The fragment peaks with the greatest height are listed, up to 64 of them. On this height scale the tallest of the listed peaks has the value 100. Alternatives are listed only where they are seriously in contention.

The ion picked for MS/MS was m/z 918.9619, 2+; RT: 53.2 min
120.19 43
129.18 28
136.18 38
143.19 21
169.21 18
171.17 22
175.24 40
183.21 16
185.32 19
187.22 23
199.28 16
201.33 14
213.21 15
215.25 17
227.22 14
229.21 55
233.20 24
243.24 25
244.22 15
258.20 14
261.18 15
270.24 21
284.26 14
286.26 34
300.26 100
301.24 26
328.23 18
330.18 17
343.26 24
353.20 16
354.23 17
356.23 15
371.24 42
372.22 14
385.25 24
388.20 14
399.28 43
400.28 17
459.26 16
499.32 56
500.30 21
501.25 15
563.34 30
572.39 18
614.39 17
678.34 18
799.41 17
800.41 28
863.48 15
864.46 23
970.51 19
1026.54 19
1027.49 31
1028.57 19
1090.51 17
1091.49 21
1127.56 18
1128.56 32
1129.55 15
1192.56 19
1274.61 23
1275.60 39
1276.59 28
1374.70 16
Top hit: LDAVVFTGGIGEN(deam)AAM(ox)VR
Certainty: 98%
Runners-up: -
PTMs: deamidation on N13 and oxidation on M16
Formula: C79H129N21O27S
Precursor error: +0.3 ppm
Cleavages seen: 9 of 17
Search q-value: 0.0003
From protein: Acetate kinase (ackA, P0A6A5)
Taxon: Escherichia coli
Neutral mass: 1835.909 Da
Order taken from the database: L1-D2, V5-F6, G8-I10, G11-E12, A14-V17
Identified fragments: {"175.24": "y1", "563.34": "y5", "678.34": "y6", "864.46": "y8", "1091.49": "y11", "1192.56": "y12", "229.21": "b2", "300.26": "b3", "399.28": "b4", "1274.61": "b13", "201.33": "a2", "371.24": "a4", "120.19": "immonium F", "400.28": "b4 M+1"}

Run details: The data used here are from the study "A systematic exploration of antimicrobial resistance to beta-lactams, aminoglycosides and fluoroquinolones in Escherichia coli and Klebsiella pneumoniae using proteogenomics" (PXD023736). The specimen is from Escherichia coli. Sample details: material: cell pellet; medium: Mueller-Hinton II broth; time: overnight culture. Protease used: trypsin. Setup: Orbitrap Fusion Lumos, HCD. Fragment m/z values are accurate only to about 0.5.